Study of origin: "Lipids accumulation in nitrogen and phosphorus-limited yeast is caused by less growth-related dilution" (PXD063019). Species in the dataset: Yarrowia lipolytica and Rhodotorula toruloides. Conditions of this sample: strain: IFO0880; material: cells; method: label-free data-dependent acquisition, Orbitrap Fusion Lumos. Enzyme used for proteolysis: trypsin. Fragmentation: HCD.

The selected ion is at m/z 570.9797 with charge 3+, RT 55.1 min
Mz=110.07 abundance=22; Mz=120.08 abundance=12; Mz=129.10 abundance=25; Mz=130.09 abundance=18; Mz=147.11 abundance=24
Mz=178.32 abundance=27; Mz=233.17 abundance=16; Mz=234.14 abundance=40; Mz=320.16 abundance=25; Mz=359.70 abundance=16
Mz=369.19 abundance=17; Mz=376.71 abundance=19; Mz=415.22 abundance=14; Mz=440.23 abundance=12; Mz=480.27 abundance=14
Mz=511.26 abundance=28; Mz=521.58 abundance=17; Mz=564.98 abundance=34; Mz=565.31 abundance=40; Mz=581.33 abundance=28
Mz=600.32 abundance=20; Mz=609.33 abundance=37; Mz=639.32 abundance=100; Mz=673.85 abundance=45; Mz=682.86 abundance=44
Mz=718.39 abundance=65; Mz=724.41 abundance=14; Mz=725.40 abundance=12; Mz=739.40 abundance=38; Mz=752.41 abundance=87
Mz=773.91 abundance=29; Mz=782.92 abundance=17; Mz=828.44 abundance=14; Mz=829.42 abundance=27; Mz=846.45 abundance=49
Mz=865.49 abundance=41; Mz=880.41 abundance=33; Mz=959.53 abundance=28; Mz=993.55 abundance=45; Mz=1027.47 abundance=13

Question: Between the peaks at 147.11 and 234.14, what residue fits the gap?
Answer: The residue mass of serine (S) is 87.03, which matches the gap of 87.03.

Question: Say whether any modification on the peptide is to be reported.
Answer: Modifications to report: none.

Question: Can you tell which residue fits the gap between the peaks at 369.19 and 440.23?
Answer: The difference is 71.04, which corresponds to alanine (A), residue mass 71.04.

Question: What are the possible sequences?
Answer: RPDAAQLLQHSFISK - secure

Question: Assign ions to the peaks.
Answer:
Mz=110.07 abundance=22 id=imm(H); Mz=120.08 abundance=12 id=imm(F); Mz=129.10 abundance=25 id=y1-H2O; Mz=130.09 abundance=18 id=y1-NH3; Mz=147.11 abundance=24 id=y1
Mz=178.32 abundance=27 id=?; Mz=233.17 abundance=16 id=?; Mz=234.14 abundance=40 id=y2; Mz=320.16 abundance=25 id=b6++; Mz=359.70 abundance=16 id=y6++
Mz=369.19 abundance=17 id=b3; Mz=376.71 abundance=19 id=b7++; Mz=415.22 abundance=14 id=y7-NH3++; Mz=440.23 abundance=12 id=b4; Mz=480.27 abundance=14 id=y8++
Mz=511.26 abundance=28 id=b5; Mz=521.58 abundance=17 id=?; Mz=564.98 abundance=34 id=precursor-H2O+++; Mz=565.31 abundance=40 id=precursor-NH3+++; Mz=581.33 abundance=28 id=y5
Mz=600.32 abundance=20 id=b11-H2O++; Mz=609.33 abundance=37 id=b11++; Mz=639.32 abundance=100 id=b6; Mz=673.85 abundance=45 id=b12-H2O++; Mz=682.86 abundance=44 id=b12++
Mz=718.39 abundance=65 id=y6; Mz=724.41 abundance=14 id=a7; Mz=725.40 abundance=12 id=?; Mz=739.40 abundance=38 id=b13++; Mz=752.41 abundance=87 id=b7
Mz=773.91 abundance=29 id=b14-H2O++; Mz=782.92 abundance=17 id=b14++; Mz=828.44 abundance=14 id=y7-H2O; Mz=829.42 abundance=27 id=y7-NH3; Mz=846.45 abundance=49 id=y7
Mz=865.49 abundance=41 id=b8; Mz=880.41 abundance=33 id=?; Mz=959.53 abundance=28 id=y8; Mz=993.55 abundance=45 id=b9; Mz=1027.47 abundance=13 id=?

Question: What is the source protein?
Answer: non-specific serine/threonine protein kinase (FGENESH: predicted gene_1.793, A0A0K3C8I6, Rhodotorula toruloides), residues 1033 to 1047; number of other genes with the same peptide: 2.